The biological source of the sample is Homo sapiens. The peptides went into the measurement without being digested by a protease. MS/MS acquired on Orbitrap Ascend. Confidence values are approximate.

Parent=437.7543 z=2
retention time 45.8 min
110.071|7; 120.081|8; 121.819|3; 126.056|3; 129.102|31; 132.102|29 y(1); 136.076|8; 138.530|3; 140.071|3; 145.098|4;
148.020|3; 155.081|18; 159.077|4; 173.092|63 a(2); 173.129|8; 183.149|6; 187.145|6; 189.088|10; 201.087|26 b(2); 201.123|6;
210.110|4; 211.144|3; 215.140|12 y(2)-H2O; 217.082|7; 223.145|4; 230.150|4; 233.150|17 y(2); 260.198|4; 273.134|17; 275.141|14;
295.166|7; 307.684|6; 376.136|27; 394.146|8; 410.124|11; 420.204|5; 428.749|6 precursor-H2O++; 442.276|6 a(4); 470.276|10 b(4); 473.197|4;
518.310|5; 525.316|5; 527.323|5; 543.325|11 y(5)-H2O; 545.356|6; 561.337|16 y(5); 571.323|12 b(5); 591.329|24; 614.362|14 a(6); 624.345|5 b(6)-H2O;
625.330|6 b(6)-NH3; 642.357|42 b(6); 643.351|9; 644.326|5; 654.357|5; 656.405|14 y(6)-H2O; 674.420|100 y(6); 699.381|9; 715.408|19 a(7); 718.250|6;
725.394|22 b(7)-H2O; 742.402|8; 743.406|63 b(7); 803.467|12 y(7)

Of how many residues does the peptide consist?
Its length is 8 residues.

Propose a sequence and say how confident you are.
AELRTATL, 99%

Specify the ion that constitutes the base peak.
m/z 674.420 is identified as y(6), representing the last 6 residues (LRTATL), charge 1+.

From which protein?
Fructosamine-3-kinase (FN3K, Q9H479), residues 7 to 14.

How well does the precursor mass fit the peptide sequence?
Expected m/z 437.7533; deviation +2.4 ppm.